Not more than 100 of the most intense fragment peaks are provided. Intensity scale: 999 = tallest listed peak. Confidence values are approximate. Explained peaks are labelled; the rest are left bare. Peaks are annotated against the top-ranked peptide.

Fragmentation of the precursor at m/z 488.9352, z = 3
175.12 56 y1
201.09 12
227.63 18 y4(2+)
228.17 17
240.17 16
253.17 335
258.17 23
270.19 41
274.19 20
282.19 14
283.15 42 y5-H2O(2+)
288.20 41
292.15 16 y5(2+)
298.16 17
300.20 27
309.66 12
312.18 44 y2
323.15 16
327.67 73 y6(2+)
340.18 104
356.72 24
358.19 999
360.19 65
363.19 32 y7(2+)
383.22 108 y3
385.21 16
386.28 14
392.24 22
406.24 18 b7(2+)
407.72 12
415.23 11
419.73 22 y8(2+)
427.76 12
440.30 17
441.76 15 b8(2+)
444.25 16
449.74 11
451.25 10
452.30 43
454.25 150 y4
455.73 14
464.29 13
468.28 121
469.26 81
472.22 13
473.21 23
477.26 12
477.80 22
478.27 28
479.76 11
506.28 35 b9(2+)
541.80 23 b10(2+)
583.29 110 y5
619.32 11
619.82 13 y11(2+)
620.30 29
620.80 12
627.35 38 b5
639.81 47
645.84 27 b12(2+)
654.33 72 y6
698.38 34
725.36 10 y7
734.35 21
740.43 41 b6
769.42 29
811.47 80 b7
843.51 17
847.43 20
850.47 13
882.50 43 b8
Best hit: IIREN(+0.98)LAAEAAHR
Est. probability: 0.95
Runners-up: none found
Modifications: deamidation on N5
Chemical formula: C62H105N21O20
Calculated mass: 1463.7845 Da
Intensity explained: 30%
Cleavages seen: 9 of 12
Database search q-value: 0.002

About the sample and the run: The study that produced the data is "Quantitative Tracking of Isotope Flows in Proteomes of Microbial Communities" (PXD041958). The digestion used trypsin. Instrument = LTQ Orbitrap Velos; fragmentation = CID.